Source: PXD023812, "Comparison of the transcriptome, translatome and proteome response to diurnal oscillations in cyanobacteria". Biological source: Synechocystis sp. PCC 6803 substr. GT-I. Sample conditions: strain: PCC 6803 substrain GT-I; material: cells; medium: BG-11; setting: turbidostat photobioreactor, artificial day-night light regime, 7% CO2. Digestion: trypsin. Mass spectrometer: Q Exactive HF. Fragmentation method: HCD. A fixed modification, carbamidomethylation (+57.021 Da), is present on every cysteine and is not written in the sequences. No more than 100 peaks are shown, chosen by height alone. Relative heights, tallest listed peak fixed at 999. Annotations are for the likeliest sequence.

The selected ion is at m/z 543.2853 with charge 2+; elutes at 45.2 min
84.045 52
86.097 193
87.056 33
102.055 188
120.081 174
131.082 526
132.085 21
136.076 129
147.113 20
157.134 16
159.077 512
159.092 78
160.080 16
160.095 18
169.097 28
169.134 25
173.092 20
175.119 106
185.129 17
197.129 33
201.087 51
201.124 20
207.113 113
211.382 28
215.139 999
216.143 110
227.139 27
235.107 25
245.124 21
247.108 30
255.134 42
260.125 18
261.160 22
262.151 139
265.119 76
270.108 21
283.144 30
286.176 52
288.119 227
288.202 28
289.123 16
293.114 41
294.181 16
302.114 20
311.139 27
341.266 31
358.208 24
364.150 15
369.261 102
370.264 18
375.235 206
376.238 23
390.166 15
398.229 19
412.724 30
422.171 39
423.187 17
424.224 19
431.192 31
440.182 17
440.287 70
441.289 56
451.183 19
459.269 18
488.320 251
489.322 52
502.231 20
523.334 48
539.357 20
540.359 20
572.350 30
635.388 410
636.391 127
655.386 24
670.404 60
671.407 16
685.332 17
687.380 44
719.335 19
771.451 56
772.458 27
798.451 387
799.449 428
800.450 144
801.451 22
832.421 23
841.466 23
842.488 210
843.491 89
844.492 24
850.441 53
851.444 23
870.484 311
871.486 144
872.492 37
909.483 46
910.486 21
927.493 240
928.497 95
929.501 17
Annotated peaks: 84.05 [E-H2O immonium], 86.10 [L/I immonium], 102.06 [E immonium], 120.08 [F immonium], 131.08 [a(2)], 132.09 [a(2) 13C], 136.08 [Y immonium], 159.08 [b(2)], 160.08 [b(2) 13C], 173.09 [internal AE-CO], 175.12 [y(1)], 201.09 [internal AE], 201.12 [internal LS], 245.12 [y(2)-NH3], 260.13 [a(3)], 261.16 [internal FL], 262.15 [y(2)], 265.12 [internal EY-CO], 270.11 [b(3)-H2O], 283.14 [internal YF-CO], 288.12 [b(3)], 289.12 [b(3) 13C], 293.11 [internal EY], 311.14 [internal YF], 358.21 [y(3)-NH3], 364.15 [internal AEY], 375.24 [y(3)], 376.24 [y(3) 13C], 422.17 [internal EYF-H2O], 423.19 [a(4)], 424.22 [internal YFL], 440.18 [internal EYF], 451.18 [b(4)], 488.32 [y(4)], 489.32 [y(4) 13C], 635.39 [y(5)], 636.39 [y(5) 13C], 798.45 [y(6)], 909.48 [y(7)-H2O], 910.49 [y(7)-H2O 13C], 927.49 [y(7)], 928.50 [y(7) 13C], 929.50 [y(7) 13C2]
Assignment: SAEYFLLSR - 99%
Mods: none
Chemical formula: C50H76N12O15
Calculated monoisotopic mass: 1084.5553 Da
Precursor mass error: +0.7 ppm
Explained intensity: 53%
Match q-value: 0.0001
Protein match: Long-chain-fatty-acid CoA ligase (slr1609, P73004)
Protein's organism: Synechocystis sp.
Residues whose order the peaks leave open: S1-A2